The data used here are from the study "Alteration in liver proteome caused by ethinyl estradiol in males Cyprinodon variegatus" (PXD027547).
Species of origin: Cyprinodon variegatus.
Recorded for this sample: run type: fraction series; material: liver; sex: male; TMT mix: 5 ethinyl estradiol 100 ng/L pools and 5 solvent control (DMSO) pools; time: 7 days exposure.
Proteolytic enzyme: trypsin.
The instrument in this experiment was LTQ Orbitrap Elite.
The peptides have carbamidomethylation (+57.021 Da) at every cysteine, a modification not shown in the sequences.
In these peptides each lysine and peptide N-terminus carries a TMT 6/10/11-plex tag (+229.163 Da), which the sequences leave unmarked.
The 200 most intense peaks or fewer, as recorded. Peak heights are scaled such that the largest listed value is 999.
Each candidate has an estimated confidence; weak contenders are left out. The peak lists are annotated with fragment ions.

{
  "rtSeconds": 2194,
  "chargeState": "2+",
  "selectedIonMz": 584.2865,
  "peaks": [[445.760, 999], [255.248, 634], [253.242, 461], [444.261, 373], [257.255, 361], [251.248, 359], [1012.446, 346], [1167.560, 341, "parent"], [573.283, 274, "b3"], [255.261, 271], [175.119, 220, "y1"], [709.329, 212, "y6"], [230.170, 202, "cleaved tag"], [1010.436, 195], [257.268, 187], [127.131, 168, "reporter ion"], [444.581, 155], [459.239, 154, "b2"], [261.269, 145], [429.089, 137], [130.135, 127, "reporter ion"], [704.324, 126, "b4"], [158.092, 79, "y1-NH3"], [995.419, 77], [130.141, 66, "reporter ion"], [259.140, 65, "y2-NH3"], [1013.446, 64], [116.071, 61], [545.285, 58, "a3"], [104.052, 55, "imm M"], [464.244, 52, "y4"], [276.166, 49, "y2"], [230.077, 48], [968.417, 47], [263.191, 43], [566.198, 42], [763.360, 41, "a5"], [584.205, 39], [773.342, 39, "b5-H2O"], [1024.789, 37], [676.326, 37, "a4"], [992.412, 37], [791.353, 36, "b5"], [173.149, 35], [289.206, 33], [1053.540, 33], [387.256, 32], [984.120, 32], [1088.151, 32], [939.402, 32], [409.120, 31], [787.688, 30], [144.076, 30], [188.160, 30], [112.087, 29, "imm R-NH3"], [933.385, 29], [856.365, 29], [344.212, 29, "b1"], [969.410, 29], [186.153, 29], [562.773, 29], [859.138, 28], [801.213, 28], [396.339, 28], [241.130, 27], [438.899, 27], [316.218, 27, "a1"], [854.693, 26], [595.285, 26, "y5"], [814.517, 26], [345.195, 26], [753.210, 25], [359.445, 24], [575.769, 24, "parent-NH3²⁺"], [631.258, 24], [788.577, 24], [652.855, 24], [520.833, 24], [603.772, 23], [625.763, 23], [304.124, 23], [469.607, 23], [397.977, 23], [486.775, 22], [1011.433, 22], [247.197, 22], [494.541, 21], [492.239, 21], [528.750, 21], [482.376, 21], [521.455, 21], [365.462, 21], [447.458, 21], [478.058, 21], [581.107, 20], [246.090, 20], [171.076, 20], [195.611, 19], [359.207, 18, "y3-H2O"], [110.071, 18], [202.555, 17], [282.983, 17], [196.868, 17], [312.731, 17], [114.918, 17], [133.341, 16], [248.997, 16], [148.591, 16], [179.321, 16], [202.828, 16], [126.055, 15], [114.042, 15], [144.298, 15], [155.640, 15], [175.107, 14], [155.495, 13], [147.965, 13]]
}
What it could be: {"NDNMSTTR": "99%"}
Formula: C42[13C]4H79N14[15N]O18S; Share of listed intensity explained: 28%; Cleavages seen: 7 of 7; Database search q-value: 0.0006; Order not fixed by the main ion series: none